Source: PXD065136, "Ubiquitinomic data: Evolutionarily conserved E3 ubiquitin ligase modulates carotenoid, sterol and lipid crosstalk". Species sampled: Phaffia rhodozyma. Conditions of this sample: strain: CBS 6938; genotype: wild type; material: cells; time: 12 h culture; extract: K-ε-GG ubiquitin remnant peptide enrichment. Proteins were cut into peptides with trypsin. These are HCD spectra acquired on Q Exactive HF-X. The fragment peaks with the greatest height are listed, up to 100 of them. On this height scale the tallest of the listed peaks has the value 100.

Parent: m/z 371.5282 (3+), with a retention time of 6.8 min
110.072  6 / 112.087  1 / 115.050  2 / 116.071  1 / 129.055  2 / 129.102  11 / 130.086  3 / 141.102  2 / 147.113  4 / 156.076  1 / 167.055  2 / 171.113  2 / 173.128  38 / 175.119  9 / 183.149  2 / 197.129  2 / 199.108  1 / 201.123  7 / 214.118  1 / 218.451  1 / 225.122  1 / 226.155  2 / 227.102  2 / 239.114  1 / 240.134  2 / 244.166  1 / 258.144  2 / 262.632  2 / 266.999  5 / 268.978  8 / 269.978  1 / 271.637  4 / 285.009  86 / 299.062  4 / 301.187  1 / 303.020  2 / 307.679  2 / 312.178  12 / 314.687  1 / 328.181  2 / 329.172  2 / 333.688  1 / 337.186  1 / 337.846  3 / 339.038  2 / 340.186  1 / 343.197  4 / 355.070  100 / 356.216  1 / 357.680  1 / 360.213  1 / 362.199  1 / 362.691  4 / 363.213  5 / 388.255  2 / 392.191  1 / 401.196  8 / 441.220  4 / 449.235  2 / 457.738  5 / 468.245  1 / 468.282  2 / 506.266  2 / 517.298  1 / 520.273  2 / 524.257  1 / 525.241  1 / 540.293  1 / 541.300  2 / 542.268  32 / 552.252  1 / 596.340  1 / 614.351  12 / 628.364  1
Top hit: TPLSGHAHHR - 0.90
PTMs: none; Formula: C47H73N19O13; Monoisotopic mass: 1111.5635 Da; Mass error: -0.7 ppm; Intensity explained: 11%; Protein match: Protein phosphatase 2A regulatory subunit A and related proteins (A0A0F7SQ24); Location: 395-404; Order not fixed by the main ion series: L3-S4
Peaks accounted for: 110.072 (immonium H); 112.087 (immonium R-NH3); 171.113 (a2); 175.119 (y1); 199.108 (b2); 225.122 (y3(2+)); 312.178 (y2); 329.172 (y5(2+)); 337.846 (y9(3+)); 357.680 (y6(2+)); 449.235 (y3); 457.738 (y8(2+)); 506.266 (y9(2+)); 520.273 (y4)